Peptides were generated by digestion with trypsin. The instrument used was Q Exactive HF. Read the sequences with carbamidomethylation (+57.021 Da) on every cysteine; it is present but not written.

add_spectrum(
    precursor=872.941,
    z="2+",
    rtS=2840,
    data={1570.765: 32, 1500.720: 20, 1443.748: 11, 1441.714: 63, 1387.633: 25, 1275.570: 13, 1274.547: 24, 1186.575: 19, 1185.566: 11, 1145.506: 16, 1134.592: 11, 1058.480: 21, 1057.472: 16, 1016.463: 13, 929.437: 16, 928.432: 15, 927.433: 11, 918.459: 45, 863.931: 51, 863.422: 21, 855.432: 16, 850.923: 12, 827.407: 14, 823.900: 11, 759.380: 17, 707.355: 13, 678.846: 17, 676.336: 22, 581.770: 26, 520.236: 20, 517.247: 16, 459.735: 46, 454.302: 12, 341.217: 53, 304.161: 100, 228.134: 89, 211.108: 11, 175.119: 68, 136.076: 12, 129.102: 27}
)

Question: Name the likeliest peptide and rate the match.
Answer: VQIIEEDLERSEER (confidence 0.99)

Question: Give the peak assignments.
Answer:
y1 175.119
b2-NH3 211.108
b2 228.134
y2 304.161
b3 341.217
b4 454.302
y7 2+ 459.735
y8 2+ 517.247
y4 520.236
y9 2+ 581.770
y5 676.336
y12 2+ 759.380
b7 827.407
prec-H2O 2+ 863.931
y7 918.459
y8-NH3 1016.463
y9-NH3 1145.506
y10-NH3 1274.547
y11-NH3 1387.633
b12 1441.714
y12-NH3 1500.720
b13 1570.765